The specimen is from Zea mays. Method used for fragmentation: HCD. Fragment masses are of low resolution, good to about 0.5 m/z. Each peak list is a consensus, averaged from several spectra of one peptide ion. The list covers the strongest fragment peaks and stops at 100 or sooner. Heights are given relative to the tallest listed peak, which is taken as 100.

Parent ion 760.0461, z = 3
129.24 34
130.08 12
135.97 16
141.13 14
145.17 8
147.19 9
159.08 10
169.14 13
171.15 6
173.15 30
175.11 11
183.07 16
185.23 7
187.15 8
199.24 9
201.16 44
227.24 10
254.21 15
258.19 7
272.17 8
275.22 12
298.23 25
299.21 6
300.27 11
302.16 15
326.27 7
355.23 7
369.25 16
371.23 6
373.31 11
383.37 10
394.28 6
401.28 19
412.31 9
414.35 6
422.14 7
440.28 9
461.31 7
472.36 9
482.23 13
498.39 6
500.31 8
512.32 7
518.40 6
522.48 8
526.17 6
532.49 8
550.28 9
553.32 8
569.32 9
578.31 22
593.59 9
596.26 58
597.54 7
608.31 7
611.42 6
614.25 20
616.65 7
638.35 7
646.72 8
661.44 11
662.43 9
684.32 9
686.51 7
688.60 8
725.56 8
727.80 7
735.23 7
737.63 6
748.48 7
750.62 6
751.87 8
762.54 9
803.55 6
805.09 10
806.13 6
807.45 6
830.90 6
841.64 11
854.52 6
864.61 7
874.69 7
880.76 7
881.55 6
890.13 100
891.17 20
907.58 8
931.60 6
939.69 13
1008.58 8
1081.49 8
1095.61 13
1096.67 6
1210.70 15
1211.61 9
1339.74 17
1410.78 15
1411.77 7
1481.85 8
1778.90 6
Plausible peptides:
#1 VTAEVPAEAAEDSTFVEAWKK (confidence 0.99)
Formula: C102H156N24O35; Theoretical neutral mass: 2277.1165 Da; Share of listed intensity explained: 41%
Explained peaks:
* 129.24 = y1-H2O
* 147.19 = y1
* 159.08 = immonium W
* 173.15 = a2
* 201.16 = b2
* 254.21 = b3-H2O
* 272.17 = b3
* 275.22 = y2
* 373.31 = a4
* 401.28 = b4
* 472.36 = a5
* 500.31 = b5
* 532.49 = y4
* 661.44 = y5
* 686.51 = b14 2+
* 841.64 = y15 2+
* 890.13 = y16 2+
* 907.58 = y7
* 939.69 = y17 2+ or b10
* 1008.58 = y8
* 1095.61 = y9
* 1096.67 = y9 isotope
* 1210.70 = y10
* 1211.61 = y10 isotope
* 1339.74 = y11
* 1410.78 = y12
* 1411.77 = y12 isotope
* 1481.85 = y13
* 1778.90 = y16